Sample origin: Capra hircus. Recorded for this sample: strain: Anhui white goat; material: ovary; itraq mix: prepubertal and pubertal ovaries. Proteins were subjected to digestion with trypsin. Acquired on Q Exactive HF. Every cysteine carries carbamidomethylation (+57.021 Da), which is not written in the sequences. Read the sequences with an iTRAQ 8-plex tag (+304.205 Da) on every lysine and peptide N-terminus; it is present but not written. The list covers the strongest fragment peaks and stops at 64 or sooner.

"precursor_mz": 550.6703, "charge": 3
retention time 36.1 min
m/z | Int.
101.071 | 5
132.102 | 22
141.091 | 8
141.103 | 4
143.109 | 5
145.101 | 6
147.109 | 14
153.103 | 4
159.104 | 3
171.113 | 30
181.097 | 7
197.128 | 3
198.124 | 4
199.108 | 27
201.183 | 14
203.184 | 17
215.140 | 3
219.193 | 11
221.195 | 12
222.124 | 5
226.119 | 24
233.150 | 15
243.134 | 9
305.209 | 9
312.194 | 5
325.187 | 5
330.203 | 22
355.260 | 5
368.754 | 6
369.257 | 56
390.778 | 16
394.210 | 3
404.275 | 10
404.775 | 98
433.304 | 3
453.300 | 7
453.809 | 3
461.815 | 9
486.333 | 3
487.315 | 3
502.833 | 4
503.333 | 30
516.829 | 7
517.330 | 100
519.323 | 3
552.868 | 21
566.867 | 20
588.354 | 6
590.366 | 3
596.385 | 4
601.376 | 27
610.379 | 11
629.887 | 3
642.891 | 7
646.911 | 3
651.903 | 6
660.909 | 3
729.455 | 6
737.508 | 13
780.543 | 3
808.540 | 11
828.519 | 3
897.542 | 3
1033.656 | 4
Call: KAPQVSTPTL [99%]
Formula: C60[13C]14H128N18[15N]2O21; Calculated monoisotopic mass: 1648.9973 Da; Precursor mass error: -5.0 ppm; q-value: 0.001; Observed mass: 1648.989 Da; Residues whose order the peaks leave open: none
Peak assignments: 517.330 is b4 2+, 404.775 is b2 2+, 369.257 is b1 2+, 171.113 is internal TP-CO, 601.376 is b6-H2O 2+, 199.108 is internal TP, 226.119 is internal PQ, 132.102 is y1, 330.203 is y3, 566.867 is b5 2+, 233.150 is y2, 737.508 is b1, 808.540 is b2, 610.379 is b6 2+, 305.209 is intact tag, 181.097 is internal TP-H2O, 453.300 is b3 2+, 651.903 is b7-H2O 2+, 101.071 is imm. Q, 325.187 is internal PQV, 312.194 is y3-H2O, 198.124 is internal PQ-CO, 1033.656 is b4, 215.140 is y2-H2O, 780.543 is a2, 660.909 is b7 2+